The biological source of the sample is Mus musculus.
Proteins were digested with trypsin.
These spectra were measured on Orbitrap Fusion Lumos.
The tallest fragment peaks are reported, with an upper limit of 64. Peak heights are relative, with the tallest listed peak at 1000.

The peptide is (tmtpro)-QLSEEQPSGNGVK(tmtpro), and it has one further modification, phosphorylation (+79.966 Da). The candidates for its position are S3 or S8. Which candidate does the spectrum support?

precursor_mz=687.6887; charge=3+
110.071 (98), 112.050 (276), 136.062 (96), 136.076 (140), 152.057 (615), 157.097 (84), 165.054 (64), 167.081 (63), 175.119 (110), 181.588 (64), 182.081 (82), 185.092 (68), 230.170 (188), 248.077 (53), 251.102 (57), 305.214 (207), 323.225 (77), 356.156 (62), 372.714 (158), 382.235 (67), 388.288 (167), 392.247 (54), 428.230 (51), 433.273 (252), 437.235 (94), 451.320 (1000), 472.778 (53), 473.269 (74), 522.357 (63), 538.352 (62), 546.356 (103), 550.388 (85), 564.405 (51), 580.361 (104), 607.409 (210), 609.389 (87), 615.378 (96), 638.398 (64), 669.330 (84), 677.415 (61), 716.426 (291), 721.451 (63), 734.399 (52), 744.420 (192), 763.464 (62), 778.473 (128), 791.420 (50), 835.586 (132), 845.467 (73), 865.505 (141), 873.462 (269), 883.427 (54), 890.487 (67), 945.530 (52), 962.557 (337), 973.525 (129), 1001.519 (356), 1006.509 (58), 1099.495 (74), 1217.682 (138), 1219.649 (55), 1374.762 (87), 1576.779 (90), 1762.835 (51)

The residue carrying it is S3: (tmtpro)-QLS(ph)EEQPSGNGVK(tmtpro). S3, not S8, is consistent with y6 at 865.505, y7 at 962.557 and b6 at 1099.495.

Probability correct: 0.99
Explained peaks: int(GV) at 157.10, int(PS-H2O) at 167.08, int(PS) at 185.09, whole tag at 305.21, int(PSGN) at 356.16, b1 at 433.27, y1 at 451.32, y7-H2O++ at 472.78, y7-NH3++ at 473.27, b2 at 546.36, y2 at 550.39, y3 at 607.41, b3-H3PO4 at 615.38, y4 at 721.45, b4-H3PO4 at 744.42, y5 at 778.47, y6 at 865.51, b5-H3PO4 at 873.46, y7-NH3 at 945.53, y7 at 962.56, b6-H3PO4 at 1001.52, b6 at 1099.50, y9 at 1219.65